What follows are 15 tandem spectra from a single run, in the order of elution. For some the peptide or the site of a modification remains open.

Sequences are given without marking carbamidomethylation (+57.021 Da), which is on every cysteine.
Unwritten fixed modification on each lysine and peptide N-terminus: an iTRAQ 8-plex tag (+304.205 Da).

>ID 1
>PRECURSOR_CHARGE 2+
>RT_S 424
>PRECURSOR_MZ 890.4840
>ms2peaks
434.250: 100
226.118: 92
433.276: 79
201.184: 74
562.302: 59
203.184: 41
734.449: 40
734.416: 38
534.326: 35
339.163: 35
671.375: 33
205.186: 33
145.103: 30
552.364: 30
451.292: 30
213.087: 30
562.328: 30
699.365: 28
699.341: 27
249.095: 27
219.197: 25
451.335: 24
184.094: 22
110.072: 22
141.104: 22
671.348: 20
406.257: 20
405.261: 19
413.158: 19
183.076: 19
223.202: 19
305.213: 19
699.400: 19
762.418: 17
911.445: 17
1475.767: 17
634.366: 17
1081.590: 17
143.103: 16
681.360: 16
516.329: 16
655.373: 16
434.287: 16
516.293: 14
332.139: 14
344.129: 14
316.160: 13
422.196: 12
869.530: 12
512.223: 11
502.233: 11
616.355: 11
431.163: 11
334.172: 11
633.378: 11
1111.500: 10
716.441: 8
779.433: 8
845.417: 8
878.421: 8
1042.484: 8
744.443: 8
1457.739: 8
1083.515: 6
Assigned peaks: 552.364 y2, 1081.590 y7, 434.250 b1, 562.302 b2, 699.365 b3, 911.445 b5, 1042.484 b6, 434.287 y1-NH3, 681.360 b3-H2O, 1111.500 b7-H2O, 406.257 a1, 671.375 a3, 110.072 imm. H
Matches: {"EQHPDMSVTK": "very high"}

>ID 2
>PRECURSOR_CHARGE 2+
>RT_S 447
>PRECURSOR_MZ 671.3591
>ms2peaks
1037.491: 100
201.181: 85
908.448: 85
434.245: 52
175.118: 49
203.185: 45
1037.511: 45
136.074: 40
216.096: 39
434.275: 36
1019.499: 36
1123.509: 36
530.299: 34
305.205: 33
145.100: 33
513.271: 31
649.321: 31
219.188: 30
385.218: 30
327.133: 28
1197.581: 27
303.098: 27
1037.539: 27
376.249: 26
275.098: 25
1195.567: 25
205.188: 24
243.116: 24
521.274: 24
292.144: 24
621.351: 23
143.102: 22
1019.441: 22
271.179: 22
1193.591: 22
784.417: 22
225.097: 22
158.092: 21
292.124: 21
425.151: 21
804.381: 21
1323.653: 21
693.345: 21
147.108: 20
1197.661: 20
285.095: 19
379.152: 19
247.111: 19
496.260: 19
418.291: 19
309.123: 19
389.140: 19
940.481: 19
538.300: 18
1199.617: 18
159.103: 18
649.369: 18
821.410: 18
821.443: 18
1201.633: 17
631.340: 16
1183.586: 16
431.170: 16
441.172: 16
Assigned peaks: 175.118 y1, 530.299 y4, 821.443 y6, 908.448 y7, 434.245 b1, 521.274 b2, 940.481 b5, 158.092 y1-NH3, 271.179 y2-NH3, 385.218 y3-NH3, 513.271 y4-NH3, 804.381 y6-NH3, 631.340 b3-H2O, 1037.491 b6-NH3, 621.351 a3, 136.074 imm. Y
Matches: {"ESQYQNLR": "very high"}

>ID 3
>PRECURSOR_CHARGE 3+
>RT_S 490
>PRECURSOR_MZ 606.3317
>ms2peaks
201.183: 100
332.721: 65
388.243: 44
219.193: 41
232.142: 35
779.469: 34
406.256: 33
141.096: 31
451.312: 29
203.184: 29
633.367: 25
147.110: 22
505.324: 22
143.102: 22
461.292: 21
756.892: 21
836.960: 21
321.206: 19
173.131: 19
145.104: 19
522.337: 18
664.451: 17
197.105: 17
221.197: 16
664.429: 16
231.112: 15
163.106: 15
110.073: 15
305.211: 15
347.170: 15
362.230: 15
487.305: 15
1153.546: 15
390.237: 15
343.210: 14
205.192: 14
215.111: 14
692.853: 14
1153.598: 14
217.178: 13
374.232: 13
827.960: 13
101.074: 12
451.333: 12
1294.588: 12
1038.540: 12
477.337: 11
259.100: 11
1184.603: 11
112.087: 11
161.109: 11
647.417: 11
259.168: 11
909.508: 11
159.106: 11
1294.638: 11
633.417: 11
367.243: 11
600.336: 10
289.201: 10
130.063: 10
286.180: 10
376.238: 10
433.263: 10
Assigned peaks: 451.312 y1, 664.429 y3, 332.721 y3++, 779.469 y4, 390.237 y4++, 406.256 b1, 1038.540 b7, 1153.598 b8, 600.336 parent-H2O+++, 305.211 intact tag
Matches: {"TAIPGMYDNVK": "high"}

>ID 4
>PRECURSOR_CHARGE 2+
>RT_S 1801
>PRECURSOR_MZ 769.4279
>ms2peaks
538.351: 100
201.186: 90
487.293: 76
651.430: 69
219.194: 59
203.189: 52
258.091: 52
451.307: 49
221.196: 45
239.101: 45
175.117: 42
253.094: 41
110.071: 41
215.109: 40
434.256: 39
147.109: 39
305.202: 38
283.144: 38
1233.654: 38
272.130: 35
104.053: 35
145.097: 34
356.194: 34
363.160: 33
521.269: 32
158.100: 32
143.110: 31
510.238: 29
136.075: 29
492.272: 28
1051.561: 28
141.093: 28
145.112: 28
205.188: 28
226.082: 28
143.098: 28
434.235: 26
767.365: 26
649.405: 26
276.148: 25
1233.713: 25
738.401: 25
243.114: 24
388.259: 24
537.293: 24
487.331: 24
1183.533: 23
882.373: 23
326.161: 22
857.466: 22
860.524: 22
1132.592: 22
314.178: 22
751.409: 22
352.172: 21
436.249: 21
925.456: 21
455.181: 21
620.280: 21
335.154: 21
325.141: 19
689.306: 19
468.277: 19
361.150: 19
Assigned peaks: 175.117 y1, 487.293 y4, 857.466 y8, 1132.592 y10, 738.401 b4, 1051.561 b7, 272.130 y2-NH3
Matches: {"TFQGVVDVVNR": "high"}

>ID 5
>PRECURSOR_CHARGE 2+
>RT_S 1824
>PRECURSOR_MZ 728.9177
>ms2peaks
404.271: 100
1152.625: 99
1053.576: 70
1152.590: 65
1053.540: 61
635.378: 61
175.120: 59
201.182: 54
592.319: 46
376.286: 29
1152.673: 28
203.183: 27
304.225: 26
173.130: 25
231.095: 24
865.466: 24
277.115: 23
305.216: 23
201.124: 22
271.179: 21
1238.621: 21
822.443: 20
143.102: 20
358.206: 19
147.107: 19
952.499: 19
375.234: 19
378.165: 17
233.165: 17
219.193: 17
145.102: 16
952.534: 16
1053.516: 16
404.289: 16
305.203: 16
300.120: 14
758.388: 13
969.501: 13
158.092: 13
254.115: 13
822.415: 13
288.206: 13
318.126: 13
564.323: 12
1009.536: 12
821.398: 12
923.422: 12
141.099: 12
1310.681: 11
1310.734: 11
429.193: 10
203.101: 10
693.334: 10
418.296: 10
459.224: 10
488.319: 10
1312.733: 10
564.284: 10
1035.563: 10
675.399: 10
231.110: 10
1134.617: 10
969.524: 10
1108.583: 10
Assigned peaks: 175.120 y1, 288.206 y2, 375.234 y3, 488.319 y4, 635.378 y5, 865.466 y7, 952.499 y8, 1053.540 y9, 404.271 b1, 822.443 b5, 969.524 b6, 158.092 y1-NH3, 271.179 y2-NH3, 358.206 y3-NH3, 1035.563 y9-H2O, 675.399 b4-H2O, 376.286 a1, 318.126 int STE, 378.165 int TEF
Matches: {"VTSTEFISLR": "very high"}

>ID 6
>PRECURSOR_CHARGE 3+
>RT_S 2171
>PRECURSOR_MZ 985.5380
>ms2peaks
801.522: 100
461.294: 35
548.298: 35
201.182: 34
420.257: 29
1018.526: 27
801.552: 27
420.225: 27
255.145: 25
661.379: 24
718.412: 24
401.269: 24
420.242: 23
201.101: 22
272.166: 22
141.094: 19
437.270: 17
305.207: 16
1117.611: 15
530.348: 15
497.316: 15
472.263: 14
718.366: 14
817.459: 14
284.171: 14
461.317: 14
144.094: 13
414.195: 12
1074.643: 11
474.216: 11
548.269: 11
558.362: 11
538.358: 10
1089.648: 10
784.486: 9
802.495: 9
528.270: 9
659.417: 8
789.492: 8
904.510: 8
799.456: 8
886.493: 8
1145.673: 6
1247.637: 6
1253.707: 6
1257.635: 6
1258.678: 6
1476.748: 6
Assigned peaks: 801.522 y4, 401.269 y4++, 1145.673 y8, 420.242 b1, 548.298 b2, 661.379 b3, 718.412 b4, 817.459 b5, 904.510 b6, 1117.611 b9, 255.145 y2-NH3, 784.486 y4-NH3, 799.456 b5-H2O, 886.493 b6-H2O, 1258.678 b11-NH3
Matches: {"DQIGVSGGVASFVCQATGDPKPR": "high"}

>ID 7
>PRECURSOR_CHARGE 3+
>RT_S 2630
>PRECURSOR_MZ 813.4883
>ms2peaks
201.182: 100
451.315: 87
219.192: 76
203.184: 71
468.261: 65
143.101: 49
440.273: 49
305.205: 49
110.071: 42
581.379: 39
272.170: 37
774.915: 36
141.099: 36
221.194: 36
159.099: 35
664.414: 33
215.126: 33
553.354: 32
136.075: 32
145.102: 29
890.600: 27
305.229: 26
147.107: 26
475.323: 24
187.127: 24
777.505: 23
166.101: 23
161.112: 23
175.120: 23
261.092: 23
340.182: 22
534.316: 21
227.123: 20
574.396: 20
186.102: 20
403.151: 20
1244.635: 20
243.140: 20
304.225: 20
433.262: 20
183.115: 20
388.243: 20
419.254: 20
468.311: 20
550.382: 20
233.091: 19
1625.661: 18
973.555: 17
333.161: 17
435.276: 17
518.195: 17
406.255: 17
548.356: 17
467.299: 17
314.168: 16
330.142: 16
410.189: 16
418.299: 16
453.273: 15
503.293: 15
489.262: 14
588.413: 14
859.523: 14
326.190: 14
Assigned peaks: 451.315 y1, 550.382 y2, 664.414 y3, 777.505 y4, 890.600 y5, 774.915 b7++, 440.273 a1, 553.354 a2, 136.075 imm. Y
Matches: {"YLKEYQDLLNVK": "high"}

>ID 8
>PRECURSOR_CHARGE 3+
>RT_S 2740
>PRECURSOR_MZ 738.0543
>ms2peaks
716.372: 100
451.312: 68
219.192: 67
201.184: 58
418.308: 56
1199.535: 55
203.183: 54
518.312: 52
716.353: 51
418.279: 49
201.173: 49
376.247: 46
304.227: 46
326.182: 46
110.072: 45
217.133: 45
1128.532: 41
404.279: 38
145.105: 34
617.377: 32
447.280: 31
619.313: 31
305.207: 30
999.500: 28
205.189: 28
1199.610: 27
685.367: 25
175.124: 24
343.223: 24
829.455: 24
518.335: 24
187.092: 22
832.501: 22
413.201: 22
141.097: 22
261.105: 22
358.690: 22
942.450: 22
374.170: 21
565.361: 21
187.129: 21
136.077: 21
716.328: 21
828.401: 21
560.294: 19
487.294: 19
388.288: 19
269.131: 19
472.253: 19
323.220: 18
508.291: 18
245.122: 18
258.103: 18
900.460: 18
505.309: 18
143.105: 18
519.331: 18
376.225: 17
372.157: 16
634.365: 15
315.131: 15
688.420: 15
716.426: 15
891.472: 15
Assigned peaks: 472.253 y4, 619.313 y5, 716.372 y6, 358.690 y6++, 829.455 y7, 942.450 b6, 999.500 b7, 1128.532 b8, 326.182 y3-NH3, 136.077 imm. Y
Matches: {"LSYCGGGEALAIPFEPAR": "high"}

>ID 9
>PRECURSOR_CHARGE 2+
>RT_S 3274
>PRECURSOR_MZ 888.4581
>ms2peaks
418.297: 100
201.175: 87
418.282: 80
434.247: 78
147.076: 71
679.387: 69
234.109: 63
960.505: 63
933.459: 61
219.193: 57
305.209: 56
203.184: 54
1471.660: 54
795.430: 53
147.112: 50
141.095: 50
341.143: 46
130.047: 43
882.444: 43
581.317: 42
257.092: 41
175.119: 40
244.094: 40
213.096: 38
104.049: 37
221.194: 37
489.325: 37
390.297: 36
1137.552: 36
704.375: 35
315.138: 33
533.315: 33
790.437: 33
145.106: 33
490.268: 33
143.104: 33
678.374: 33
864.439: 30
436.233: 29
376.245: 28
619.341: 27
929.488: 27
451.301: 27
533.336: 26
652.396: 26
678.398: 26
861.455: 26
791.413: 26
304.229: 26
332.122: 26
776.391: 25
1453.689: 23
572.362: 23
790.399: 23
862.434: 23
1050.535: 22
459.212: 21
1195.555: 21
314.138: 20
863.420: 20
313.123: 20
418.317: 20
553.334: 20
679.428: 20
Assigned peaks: 175.119 y1, 1195.555 y10, 434.247 b1, 581.317 b2, 1453.689 b10-NH3, 553.334 a2
Matches: {"EFFDSLNEAIMR": "high"}

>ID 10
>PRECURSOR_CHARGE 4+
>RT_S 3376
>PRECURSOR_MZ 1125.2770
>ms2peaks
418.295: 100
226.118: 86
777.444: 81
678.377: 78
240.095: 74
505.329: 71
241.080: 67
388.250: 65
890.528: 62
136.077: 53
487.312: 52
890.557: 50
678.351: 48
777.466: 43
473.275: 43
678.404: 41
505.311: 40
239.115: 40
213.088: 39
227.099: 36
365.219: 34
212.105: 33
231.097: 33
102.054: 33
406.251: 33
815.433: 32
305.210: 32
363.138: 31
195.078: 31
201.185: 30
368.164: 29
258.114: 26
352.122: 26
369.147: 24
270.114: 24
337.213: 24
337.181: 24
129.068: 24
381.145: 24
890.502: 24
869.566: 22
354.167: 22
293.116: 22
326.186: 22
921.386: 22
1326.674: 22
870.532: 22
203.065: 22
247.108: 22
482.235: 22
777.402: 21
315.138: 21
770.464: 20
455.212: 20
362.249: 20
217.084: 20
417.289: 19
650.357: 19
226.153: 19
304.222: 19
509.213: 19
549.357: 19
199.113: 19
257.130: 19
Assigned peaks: 921.386 y7, 418.295 b1, 678.377 b3, 777.444 b4, 890.528 b5, 1326.674 b9, 102.054 imm. E, 136.077 imm. Y, 305.210 intact tag
Matches: {"LMEVLYASDEQEGQTEEPEVEEQTHDQQPQQQEEY": "low"}

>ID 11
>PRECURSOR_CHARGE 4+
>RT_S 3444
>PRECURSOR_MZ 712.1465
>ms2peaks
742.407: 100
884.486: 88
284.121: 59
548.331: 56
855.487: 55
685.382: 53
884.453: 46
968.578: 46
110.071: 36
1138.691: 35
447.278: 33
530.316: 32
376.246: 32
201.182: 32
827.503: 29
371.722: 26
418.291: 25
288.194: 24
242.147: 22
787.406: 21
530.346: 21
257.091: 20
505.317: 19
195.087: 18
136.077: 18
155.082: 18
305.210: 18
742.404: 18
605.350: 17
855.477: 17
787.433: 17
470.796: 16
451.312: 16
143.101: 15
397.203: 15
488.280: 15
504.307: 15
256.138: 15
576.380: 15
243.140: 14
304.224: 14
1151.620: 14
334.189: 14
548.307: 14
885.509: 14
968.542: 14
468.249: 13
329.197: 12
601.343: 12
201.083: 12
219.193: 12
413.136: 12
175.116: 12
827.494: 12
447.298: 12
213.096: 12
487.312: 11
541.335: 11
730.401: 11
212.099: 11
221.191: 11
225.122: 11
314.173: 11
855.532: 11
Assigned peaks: 175.116 y1, 488.280 y4, 730.401 y6, 787.433 y7, 884.486 y8, 1151.620 y11, 376.246 b1, 447.278 b2, 548.331 b3, 685.382 b4, 742.407 b5, 855.487 b6, 968.578 b7, 541.335 b8++, 1138.691 b9, 605.350 b10++, 530.316 b3-H2O, 334.189 b4-H2O++, 827.494 a6, 155.082 int GP, 195.087 int HG, 242.147 int LQ, 284.121 int PGE, 397.203 int LPGE, 110.071 imm. H, 305.210 intact tag
Matches: {"AATHGLILGALQEDGPLPGELAELR": "very high"}

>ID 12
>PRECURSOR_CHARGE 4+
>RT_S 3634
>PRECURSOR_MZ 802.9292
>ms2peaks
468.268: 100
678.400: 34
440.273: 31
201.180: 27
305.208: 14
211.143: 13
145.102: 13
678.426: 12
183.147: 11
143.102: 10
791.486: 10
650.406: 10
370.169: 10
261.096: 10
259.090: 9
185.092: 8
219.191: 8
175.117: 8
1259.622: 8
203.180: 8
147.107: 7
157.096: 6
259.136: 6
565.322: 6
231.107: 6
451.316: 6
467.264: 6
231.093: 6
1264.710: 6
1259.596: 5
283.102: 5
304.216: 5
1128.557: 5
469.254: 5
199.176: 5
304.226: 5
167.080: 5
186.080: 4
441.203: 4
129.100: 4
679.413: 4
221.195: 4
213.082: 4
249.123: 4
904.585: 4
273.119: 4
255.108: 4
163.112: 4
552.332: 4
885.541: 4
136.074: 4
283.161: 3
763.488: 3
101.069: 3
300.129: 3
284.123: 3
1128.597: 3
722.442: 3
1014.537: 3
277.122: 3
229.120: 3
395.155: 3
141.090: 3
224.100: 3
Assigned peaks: 175.117 y1, 722.442 y3, 1014.537 y5, 1128.597 y6, 1259.622 y7, 468.268 b1, 565.322 b2, 678.400 b3, 791.486 b4, 904.585 b5, 273.119 y2-NH3, 440.273 a1, 650.406 a3, 763.488 a4, 183.147 int PL-CO, 211.143 int PL, 231.093 int TE, 370.169 int PSGQ, 441.203 int PSGQA, 552.332 int PLIID, 101.069 imm. Q, 136.074 imm. Y, 305.208 intact tag
Matches: {"YPLIIDPSGQATEFIMNEYKDR": "high"}

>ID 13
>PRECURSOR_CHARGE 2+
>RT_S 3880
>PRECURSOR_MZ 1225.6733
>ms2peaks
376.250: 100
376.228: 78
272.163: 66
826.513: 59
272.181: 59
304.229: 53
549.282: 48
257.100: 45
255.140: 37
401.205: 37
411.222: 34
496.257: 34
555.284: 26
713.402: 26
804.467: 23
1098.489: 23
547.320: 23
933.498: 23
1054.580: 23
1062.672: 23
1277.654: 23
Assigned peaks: 713.402 y6, 1054.580 y9, 376.250 b1, 804.467 b4, 933.498 b5
Matches: {"ALWEETSFQLDLLQAEPR": "high"}

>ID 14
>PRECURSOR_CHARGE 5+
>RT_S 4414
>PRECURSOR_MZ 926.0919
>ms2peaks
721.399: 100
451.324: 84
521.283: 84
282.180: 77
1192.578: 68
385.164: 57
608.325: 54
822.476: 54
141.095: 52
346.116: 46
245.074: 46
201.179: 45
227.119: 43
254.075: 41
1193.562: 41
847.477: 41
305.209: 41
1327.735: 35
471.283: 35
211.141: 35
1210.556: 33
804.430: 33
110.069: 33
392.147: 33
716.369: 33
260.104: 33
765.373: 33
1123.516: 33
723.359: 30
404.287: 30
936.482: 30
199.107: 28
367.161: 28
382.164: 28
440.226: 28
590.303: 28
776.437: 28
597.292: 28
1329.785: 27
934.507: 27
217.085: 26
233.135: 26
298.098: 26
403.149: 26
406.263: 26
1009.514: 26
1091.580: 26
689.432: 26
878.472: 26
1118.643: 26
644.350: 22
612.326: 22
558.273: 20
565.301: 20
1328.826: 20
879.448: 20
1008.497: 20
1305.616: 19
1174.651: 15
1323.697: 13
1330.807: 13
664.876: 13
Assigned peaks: 451.324 y1, 689.432 y3, 1118.643 y8, 406.263 b1, 521.283 b2, 608.325 b3, 721.399 b4, 1008.497 b7, 1210.556 b9, 590.303 b3-H2O, 804.430 b5-H2O, 1192.578 b9-H2O, 282.180 int API, 392.147 int DEF, 110.069 imm. H, 305.209 intact tag
Matches: {"TDSLTGEDSLLDCSLLSNPTADLLDEFAPIALSASTHK": "low"}

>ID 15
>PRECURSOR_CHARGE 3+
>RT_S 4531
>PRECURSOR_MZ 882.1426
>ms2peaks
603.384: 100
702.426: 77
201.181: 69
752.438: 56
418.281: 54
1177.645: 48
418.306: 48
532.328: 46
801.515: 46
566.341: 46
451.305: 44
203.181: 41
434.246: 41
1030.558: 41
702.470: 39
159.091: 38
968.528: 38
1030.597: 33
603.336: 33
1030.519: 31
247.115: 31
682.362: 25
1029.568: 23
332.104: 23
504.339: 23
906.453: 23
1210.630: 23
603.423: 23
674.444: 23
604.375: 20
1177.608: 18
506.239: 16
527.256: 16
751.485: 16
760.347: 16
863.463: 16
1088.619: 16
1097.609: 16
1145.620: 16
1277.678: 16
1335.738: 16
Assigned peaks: 566.341 y2, 752.438 y4, 968.528 y6, 1210.630 y8, 603.384 b3, 801.515 b5, 1030.597 b7, 1177.645 b8, 863.463 y5-H2O, 504.339 a2, 159.091 imm. W
Matches: {"LNAVVNDFWAEISESVDK": "high"}

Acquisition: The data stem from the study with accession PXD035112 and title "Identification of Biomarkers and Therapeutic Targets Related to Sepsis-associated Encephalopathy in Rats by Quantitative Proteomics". The sample was prepared from Rattus norvegicus. The study looks for brain proteins altered in sepsis-associated encephalopathy in a rat model. Rats got cecal ligation and puncture (CLP) or sham surgery, whole brains were taken 24 h later, and pooled brain lysates from both groups were compared by isobaric-labelled quantitative proteomics. Sample conditions: strain: Sprague-Dawley; material: whole brain tissue; time: 24 h after surgery; mixed groups: cecal ligation and puncture sepsis and sham surgery. Proteins were cut into peptides with trypsin. The instrument was TripleTOF 5600.